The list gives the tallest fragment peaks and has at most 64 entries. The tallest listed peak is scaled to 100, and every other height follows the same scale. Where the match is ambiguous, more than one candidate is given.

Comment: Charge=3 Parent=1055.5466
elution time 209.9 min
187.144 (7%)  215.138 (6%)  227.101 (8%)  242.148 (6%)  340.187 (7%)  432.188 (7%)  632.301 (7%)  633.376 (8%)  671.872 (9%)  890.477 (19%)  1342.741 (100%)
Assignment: TLGC[Carbamidomethyl]YPLTGAVESSATTLPEIIQEMLLTR
How sure: 60%
Competing matches: none
Fragment annotation: 633.38 [y5] | 890.48 [y7] | 1342.74 [y11] | 671.87 [y11++] | 215.14 [b2] | 432.19 [b4] | 187.14 [a2] | 227.10 [int(PE)] | 242.15 [int(IQ)] | 340.19 [int(LPE)]

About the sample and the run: Taxonomy: Pseudomonas aeruginosa PAO1. Sample details: material: cells; medium: M9 minimal medium; time: 16 h (mid-log phase). Proteolysis was carried out with trypsin. Source instrument: Q Exactive.